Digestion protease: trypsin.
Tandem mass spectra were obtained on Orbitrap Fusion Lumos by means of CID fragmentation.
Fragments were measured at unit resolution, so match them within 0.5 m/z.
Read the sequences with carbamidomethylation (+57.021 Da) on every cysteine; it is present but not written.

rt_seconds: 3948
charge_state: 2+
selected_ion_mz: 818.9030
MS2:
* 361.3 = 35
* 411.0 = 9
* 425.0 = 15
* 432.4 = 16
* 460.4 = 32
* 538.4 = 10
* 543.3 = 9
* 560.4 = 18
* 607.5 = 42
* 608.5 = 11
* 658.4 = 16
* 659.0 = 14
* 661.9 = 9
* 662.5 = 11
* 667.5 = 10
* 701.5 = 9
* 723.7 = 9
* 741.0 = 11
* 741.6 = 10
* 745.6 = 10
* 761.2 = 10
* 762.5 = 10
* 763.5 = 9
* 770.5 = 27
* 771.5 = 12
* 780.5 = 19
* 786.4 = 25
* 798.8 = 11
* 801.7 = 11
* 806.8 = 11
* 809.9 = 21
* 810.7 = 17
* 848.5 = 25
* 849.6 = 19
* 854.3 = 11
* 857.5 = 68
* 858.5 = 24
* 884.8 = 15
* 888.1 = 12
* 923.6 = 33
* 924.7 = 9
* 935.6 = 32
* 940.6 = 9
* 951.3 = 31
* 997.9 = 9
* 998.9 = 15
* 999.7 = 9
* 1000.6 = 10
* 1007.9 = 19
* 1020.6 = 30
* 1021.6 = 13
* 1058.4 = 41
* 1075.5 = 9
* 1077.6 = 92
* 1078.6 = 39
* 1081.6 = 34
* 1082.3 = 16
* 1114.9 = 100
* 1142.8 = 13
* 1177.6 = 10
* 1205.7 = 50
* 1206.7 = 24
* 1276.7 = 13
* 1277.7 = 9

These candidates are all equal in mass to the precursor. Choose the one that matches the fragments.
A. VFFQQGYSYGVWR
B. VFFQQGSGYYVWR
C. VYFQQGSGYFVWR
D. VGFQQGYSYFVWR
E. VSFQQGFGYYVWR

Answer D: VGFQQGYSYFVWR. b and y ions that find a matching peak: 4 for A, 5 for B, 9 for C, 15 for D and 5 for E.

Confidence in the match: near certain, 99%
Peaks accounted for: y8 at 1077.6 | y6 at 857.5 | y9 at 1205.7 | y4 at 607.5 | y8 isotope at 1078.6 | y2 at 361.3 | y3 at 460.4 | y7 at 1020.6 | y5 at 770.5 | y9 isotope at 1206.7 | y6 isotope at 858.5 | precursor-H2O 2+ at 809.9 | b7 at 780.5 | b5 at 560.4 | b4 at 432.4 | b11 at 1276.7 | y7 isotope at 1021.6 | y5 isotope at 771.5 | y4 isotope at 608.5 | y11 2+ at 741.0 | b10 at 1177.6 | b7-H2O at 762.5 | y10 2+ at 667.5 | b11 isotope at 1277.7 | b5-NH3 at 543.3